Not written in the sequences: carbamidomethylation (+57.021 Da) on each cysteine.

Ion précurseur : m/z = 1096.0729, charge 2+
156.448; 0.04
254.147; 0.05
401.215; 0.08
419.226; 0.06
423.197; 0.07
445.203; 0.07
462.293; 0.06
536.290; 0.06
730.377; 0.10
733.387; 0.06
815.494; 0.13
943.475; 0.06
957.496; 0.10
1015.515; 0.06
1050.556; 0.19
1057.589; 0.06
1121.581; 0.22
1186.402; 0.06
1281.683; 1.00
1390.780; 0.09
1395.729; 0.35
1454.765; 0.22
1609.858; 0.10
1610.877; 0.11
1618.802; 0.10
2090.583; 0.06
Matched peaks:
- 730.377: y6
- 957.496: y8 +NL
- 1281.683: y11 +PNI
- 1395.729: y12 +N
- 1609.858: y14 +TL
- 419.226: b4
- 401.215: b4-H2O
Peptide call: FGLTYTLNPNINLYGTYVK, 0.90
Modified residues: none
Monoisotopic mass: 2190.1361 Da
Mass error: -2.2 ppm
Cleavages seen: 6 of 18
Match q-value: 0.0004
Neutral mass: 2190.131 Da
Residues whose order the peaks leave open: F1-T4, T6-L7, P9-I11, N12-L13, Y14-K19

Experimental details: Sample: Flavobacterium johnsoniae. Sample details: strain: CJ1827 (streptomycin-resistant derivative of ATCC 17061); material: cell lysate; medium: Casitone Yeast Extract (CYE); extract: anti-GFP co-immunoprecipitation after DSSO cross-linking. Digestion enzyme: trypsin. The peptides were measured on Q Exactive Plus. Fragments with a clear isotope pattern were recalculated as singly charged ions.